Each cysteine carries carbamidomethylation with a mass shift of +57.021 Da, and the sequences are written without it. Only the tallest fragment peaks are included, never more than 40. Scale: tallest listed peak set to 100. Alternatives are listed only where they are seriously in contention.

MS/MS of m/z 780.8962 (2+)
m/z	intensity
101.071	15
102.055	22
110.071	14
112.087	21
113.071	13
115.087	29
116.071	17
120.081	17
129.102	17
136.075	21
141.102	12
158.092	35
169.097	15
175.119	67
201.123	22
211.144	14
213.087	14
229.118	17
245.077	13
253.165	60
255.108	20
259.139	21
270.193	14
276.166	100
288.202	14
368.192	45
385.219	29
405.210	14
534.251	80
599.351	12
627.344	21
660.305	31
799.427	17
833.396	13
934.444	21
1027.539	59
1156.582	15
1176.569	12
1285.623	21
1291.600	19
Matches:
  IRDLETALDEETR (firm)
Modifications: none | Formula: C64H109N19O26 | Theoretical neutral mass: 1559.7791 Da | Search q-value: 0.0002 | Residues the ladder does not order: I1-R2, L4-E5, L8-D9
Explained peaks: 102.055 -> immonium E, 112.087 -> immonium R-NH3, 158.092 -> y1-NH3, 175.119 -> y1, 201.123 -> internal-DL-CO, 229.118 -> internal-DL, 245.077 -> internal-DE, 253.165 -> b2-NH3, 259.139 -> y2-NH3, 270.193 -> b2, 276.166 -> y2, 368.192 -> b3-NH3, 385.219 -> b3, 405.210 -> y3, 534.251 -> y4, 599.351 -> a5, 627.344 -> b5, 799.427 -> b7, 833.396 -> y7, 934.444 -> y8, 1027.539 -> b9, 1156.582 -> b10, 1176.569 -> y10, 1285.623 -> b11, 1291.600 -> y11

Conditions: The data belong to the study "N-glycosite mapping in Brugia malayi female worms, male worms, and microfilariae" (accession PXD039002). The sample was sourced from Brugia malayi. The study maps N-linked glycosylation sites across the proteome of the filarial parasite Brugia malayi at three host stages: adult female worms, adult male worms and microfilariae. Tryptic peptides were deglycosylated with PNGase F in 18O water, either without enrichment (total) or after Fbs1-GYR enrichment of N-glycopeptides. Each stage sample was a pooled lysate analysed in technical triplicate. Peptides were generated by digestion with trypsin. Note that the data were acquired on Q Exactive with HCD fragmentation.